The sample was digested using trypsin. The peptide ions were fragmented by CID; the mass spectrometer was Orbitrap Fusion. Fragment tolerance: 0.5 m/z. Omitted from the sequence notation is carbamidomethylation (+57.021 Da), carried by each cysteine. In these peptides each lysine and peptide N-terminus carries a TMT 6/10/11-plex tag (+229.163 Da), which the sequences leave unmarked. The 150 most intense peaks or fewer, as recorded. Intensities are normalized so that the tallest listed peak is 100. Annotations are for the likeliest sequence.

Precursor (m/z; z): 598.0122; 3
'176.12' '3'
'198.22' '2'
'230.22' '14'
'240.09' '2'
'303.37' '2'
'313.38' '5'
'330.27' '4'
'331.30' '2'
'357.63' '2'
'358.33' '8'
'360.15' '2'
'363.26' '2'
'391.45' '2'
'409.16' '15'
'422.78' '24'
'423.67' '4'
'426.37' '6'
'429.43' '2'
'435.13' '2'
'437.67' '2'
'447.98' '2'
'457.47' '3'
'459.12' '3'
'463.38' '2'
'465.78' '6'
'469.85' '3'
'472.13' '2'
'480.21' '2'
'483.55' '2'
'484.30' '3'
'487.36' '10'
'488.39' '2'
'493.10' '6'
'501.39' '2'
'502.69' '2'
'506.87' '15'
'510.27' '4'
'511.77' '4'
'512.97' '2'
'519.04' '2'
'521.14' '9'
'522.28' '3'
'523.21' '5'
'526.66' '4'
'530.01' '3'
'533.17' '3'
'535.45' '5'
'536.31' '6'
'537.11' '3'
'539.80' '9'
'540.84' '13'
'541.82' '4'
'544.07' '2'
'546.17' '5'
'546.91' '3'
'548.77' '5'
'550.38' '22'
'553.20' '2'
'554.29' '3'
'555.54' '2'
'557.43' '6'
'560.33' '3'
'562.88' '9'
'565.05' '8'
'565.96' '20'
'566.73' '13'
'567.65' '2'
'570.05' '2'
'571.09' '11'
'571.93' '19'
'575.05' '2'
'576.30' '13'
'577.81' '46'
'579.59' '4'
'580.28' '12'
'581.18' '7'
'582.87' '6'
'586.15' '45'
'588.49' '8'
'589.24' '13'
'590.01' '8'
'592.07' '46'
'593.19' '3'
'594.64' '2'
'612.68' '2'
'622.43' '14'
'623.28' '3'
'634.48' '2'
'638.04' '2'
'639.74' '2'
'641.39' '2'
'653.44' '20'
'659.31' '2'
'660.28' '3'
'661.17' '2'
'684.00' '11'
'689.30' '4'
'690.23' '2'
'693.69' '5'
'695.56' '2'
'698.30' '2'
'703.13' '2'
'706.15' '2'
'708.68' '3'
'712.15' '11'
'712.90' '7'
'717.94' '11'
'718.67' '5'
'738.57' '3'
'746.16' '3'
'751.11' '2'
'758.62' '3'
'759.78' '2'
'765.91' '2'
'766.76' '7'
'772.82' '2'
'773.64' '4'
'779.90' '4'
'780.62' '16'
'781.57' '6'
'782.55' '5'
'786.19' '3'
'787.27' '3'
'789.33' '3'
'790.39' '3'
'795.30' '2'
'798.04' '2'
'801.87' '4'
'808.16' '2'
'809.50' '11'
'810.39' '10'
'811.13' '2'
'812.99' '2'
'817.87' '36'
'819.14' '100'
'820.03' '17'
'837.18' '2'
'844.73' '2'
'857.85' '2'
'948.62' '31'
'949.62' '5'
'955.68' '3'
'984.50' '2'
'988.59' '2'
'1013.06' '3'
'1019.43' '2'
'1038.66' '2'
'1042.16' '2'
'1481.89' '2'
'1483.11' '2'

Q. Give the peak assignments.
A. y6 (622.43); y8 +SA (780.62); y10 +PA (948.62); y11 2+ +K (653.44); y12 2+ +E (717.94); b1 +Q (358.33); b2 +E (487.36); b3 2+ +K (422.78); b5 2+ +PA (506.87); b6 2+ +S (550.38); b7 2+ +A (586.15); b9 2+ +PV (684.00); b11 3+ +GH (521.14); b12 2+ +G (809.50); y4-NH3 (409.16); p-H2O 3+ (592.07); b2 isotope (488.39); y6 isotope (623.28); y8 isotope (781.57); y10 isotope (949.62)

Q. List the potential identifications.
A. QEKPASAPVGHGR
How sure: 99%

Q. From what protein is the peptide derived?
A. Spindle pole body protein - Sad1p (PAPYR_6251, A0ABQ8UN08), residues 24 to 36.

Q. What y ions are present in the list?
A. y6, y8, y10, y11 and y12.

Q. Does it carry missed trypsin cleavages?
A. None.

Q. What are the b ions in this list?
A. b1, b2, b3, b5, b6, b7, b9, b11 and b12.